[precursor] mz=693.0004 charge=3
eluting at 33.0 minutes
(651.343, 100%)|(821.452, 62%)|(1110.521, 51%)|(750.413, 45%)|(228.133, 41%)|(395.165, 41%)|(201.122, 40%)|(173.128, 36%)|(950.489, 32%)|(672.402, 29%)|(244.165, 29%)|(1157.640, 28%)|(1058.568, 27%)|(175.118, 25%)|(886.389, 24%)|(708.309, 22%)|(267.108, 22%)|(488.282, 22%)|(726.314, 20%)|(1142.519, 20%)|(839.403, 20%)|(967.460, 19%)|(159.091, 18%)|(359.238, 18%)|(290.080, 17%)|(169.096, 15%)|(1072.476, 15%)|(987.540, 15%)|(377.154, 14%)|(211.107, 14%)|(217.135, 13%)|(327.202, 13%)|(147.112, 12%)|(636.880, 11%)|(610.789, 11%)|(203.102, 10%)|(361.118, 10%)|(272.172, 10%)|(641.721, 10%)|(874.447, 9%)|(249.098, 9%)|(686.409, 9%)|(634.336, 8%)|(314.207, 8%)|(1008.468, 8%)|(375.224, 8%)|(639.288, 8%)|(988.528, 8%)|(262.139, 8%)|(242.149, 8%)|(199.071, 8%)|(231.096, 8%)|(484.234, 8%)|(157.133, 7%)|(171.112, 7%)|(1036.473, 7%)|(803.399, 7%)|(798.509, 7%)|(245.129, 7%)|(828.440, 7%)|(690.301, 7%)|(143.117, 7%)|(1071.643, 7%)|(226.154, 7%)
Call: EHQPFSLQC(cam)EAVYEALR (confidence 99%)
Modifications: carbamidomethylation on C9 | Formula: C91H137N25O29S | Calculated mass: 2075.9735 Da | Bonds covered: 13 of 16 | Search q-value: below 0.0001
Peaks accounted for: 143.12: internal-AV-28, 171.11: internal-AV, 173.13: internal-SL-28, 175.12: y1, 201.12: internal-SL, 242.15: internal-LQ, 245.13: internal-PF, 249.10: b2-18, 267.11: b2, 290.08: internal-C(cam)E, 359.24: y3, 361.12: internal-C(cam)EA, 377.15: b3-18, 395.17: b3, 484.23: b8^2, 488.28: y4, 610.79: y10-18^2, 639.29: b5, 651.34: y5, 708.31: b6-18, 726.31: b6, 750.41: y6, 821.45: y7, 839.40: b7, 886.39: b15-18^2, 950.49: y8, 967.46: b8, 1110.52: y9
Probable co-eluting peptide: VQVALEELQDLK, charge 2, m/z 692.89; its peaks: 147.11: y1, 228.13: b2, 327.20: b3, 375.22: y3, 874.45: y7, 1058.57: y9, 1157.64: y10

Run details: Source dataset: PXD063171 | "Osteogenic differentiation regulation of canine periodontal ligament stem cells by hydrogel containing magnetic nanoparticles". In terms of species, the sample is from Canis lupus lupus. Digestion of the proteins employed trypsin. Tandem mass spectra were obtained on Q Exactive.